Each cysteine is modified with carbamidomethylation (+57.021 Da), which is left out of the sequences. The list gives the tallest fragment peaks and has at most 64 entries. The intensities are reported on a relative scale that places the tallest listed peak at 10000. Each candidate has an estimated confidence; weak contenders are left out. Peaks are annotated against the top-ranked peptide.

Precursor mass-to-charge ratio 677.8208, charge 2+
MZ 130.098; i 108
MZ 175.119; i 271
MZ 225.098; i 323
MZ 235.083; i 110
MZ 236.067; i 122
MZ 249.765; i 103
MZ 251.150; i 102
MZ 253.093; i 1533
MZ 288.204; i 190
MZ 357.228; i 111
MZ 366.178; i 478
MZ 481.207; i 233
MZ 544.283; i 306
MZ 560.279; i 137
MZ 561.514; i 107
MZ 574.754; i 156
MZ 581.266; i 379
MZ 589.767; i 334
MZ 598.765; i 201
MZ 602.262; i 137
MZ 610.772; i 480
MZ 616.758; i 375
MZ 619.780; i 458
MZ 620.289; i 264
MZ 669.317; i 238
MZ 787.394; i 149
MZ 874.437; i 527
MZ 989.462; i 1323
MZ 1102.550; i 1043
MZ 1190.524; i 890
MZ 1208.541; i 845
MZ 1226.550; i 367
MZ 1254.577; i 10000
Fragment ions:
- y1, 175.119
- a2, 225.098
- b2-H2O, 235.083
- b2, 253.093
- b3, 366.178
- b4, 481.207
- y5, 544.283
- y9, 874.437
- y10, 989.462
- y11, 1102.550
Peptide: DHLDSGSVASPNR
Conf.: near certain, 99%
Lower-ranked matches: none in contention
Modified residues: none
Molecular formula: C54H87N19O22
Calculated monoisotopic mass: 1353.6273 Da
Precursor error: -0.2 ppm
Backbone bonds with an ion: 5 of 12
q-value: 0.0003
Protein match: Urocanate hydratase (hutU, Q9HU83)
Protein positions: 443-455
Taxon: Pseudomonas aeruginosa
Observed mass: 1353.627 Da

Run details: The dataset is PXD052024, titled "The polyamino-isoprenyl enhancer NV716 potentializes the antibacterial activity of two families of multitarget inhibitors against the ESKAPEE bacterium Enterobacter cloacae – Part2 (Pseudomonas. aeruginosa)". Sample: Pseudomonas aeruginosa BWHPSA046. Conditions of this sample: strain: PAO1; material: total cell lysate; extract: streptavidin enrichment of desthiobiotin-clicked proteins. Proteins were cut into peptides with trypsin. Analysis was carried out on Q Exactive Plus. Charge deconvolution was applied to those fragments whose charge was readable.